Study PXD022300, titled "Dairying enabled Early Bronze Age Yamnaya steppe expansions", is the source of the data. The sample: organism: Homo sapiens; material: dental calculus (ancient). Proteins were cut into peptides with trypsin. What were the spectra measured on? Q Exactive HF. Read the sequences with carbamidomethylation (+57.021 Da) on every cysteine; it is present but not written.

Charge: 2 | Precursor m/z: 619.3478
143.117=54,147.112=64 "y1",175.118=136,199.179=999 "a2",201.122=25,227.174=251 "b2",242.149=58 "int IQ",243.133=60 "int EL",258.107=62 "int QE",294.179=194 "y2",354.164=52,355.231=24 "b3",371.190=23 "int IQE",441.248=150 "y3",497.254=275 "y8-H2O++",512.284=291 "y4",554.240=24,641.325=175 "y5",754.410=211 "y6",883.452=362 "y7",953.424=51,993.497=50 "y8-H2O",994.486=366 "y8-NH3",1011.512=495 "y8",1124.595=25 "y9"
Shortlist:
#1 IIQELEAFFK [firm, 99%]
Modified residues: none; Formula: C60H92N12O16; Theoretical neutral mass: 1236.6754 Da; Precursor mass error: +4.5 ppm; Explained intensity: 92%; Bonds covered: 9 of 9; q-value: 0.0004